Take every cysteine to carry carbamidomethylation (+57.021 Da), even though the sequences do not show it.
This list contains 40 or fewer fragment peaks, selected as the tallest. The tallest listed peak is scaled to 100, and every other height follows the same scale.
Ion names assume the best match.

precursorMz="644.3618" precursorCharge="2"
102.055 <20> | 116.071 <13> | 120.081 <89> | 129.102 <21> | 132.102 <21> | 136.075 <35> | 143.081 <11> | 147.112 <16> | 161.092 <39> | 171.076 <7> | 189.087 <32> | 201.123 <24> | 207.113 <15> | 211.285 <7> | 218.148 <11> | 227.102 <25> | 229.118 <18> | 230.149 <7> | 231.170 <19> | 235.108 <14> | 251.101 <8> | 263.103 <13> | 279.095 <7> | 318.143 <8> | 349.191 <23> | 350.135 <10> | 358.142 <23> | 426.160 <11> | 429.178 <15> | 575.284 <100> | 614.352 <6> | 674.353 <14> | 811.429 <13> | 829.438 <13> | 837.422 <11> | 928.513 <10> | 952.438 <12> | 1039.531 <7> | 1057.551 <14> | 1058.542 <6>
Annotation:
132.10: y1
231.17: y2
230.15: b2
614.35: b6
829.44: b9
928.51: b10
1057.55: b11
811.43: b9-H2O
1039.53: b11-H2O
102.06: imm. E
Match: SK[Methyl]IEAAGGTVEVI
How sure: 0.30
Other possibilities: SKIE[Methyl]AAGGTVEVI, 0.10
Localization is not certain.
Precursor neutral mass: 1286.709 Da

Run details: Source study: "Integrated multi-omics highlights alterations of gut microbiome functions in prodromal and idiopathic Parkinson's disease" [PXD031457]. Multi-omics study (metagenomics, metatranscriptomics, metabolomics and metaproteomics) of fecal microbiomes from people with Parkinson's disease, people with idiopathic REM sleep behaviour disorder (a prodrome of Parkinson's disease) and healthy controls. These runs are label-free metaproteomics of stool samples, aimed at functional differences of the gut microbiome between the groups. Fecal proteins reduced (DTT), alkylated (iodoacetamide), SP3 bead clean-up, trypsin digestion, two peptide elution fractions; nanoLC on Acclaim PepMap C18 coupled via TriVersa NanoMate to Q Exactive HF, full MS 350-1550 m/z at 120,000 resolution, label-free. Experimental condition: organism: human gut metagenome; material: feces; clinical group: idiopathic REM sleep behaviour disorder. Enzyme used for proteolysis: trypsin. The data come from Q Exactive HF.